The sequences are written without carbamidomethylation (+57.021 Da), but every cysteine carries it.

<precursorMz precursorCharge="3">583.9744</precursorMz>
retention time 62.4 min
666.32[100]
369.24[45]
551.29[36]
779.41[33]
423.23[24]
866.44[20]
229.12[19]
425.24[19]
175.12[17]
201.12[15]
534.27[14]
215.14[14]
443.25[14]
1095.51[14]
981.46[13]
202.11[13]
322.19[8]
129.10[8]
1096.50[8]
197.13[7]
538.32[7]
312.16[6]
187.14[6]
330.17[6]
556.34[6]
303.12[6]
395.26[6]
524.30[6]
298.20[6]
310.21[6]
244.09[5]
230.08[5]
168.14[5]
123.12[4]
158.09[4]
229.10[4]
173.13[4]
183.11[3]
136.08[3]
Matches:
1. LDLTLVNDSIDQTFR - near certain
Molecular formula: C76H124N20O27
Calculated mass: 1748.8945 Da
Precursor mass error: +3.9 ppm
Observed mass: 1748.901 Da
Residues whose order the peaks leave open: L1-D2, L3-T4
Peak assignments: y1-NH3+ 158.09, y1+ 175.12, int. LT-CO 187.14, int. LT-H2O 197.13, a2+ 201.12, int. LT 215.14, b2+ 229.12, int. ND 230.08, int. DQ 244.09, int. DLT-H2O 312.16, y2+ 322.19, int. DLT 330.17, y3+ 423.23, b4-H2O+ 425.24, b4+ 443.25, y4-NH3+ 534.27, b5-H2O+ 538.32, y4+ 551.29, b5+ 556.34, y5+ 666.32, y6+ 779.41, y7+ 866.44, y8+ 981.46, y9+ 1095.51

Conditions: The peptides come from proteins digested with trypsin. Instrument: Q Exactive HF, HCD.